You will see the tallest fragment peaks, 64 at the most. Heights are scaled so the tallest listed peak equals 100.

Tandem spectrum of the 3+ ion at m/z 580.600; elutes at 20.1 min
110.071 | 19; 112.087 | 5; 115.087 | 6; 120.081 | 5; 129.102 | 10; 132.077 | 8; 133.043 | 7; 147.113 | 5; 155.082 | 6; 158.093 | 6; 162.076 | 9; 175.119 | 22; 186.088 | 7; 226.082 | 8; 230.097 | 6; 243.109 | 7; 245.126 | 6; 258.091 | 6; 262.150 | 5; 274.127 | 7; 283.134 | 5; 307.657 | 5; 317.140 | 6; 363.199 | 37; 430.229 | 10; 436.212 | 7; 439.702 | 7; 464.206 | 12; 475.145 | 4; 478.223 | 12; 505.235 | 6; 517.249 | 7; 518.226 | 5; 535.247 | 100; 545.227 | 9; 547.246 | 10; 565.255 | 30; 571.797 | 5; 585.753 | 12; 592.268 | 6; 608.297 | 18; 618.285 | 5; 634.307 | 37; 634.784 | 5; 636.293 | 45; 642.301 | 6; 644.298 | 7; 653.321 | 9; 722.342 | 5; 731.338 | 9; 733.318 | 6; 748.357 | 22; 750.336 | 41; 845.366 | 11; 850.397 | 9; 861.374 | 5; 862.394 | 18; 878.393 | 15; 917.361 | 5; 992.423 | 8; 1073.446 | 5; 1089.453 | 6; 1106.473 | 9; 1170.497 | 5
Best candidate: RC(cam)FTANQNNVGDTSR
P(correct): 0.99
Formula: C68H110N26O26S
Theoretical neutral mass: 1738.7805 Da
Share of listed intensity explained: 76%
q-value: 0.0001
Source protein: Probable helicase senataxin (SETX, Q7Z333)
Labelled peaks:
ion	m/z
R-17 immonium	112.087
F immonium	120.081
C(cam) immonium	133.043
y1-17	158.093
y1	175.119
internal-AN	186.088
internal-NQ	243.109
y2-17	245.126
y2	262.150
b4-18^2+	274.127
b4^2+	283.134
b2	317.140
y3	363.199
a3	436.212
b7^2+	439.702
b3	464.206
y4	478.223
y5-17	518.226
y5	535.247
b9-17^2+	545.227
b4-18	547.246
b4	565.255
a5	608.297
b5-18	618.285
y6	634.307
b5	636.293
a6	722.342
y7-17	731.338
b6-17	733.318
y7	748.357
b6	750.336
y8-17	845.366
a7	850.397
b7-17	861.374
y8	862.394
b7	878.393
b8	992.423
b9-17	1089.453
b9	1106.473

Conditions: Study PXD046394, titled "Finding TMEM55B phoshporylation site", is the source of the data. The biological source of the sample is Homo sapiens. The sample: strain: U2OS; material: cells; genotype: TMEM55B wild type-GFP expression (adenovirus); extract: GFP pull-down, gel band, chymotrypsin digest. Recorded with HCD fragmentation (instrument: Orbitrap Fusion Lumos).